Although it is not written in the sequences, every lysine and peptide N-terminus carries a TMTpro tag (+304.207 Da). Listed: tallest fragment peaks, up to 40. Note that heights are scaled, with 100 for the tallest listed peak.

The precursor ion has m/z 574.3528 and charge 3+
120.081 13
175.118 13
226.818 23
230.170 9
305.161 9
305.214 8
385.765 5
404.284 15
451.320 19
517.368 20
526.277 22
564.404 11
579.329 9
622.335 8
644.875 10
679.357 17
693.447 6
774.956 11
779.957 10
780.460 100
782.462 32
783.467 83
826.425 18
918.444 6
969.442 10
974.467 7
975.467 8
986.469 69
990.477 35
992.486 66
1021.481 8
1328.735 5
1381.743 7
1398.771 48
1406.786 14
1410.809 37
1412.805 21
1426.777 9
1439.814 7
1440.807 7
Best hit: VLPREEELK
Assignment confidence: 90%
Molecular formula: C65[13C]14H135N15[15N]4O22
Theoretical neutral mass: 1720.0380 Da
Share of listed intensity explained: 11%
Backbone bonds with an ion: 6 of 8
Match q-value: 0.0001
Order taken from the database: P3-R4
Fragment matches: cleaved tag 305.21; b4^2 385.77; b1 404.28; y1 451.32; b2 517.37; y2 564.40; b7^2 579.33; y3 693.45
Likely also present: TSEGFFR, charge 2, m/z 574.31; its peaks: y1 175.12; y4 526.28; b3 622.34; b4 679.36; b5 826.43

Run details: The digest was prepared with trypsin. Acquired on Orbitrap Fusion Lumos.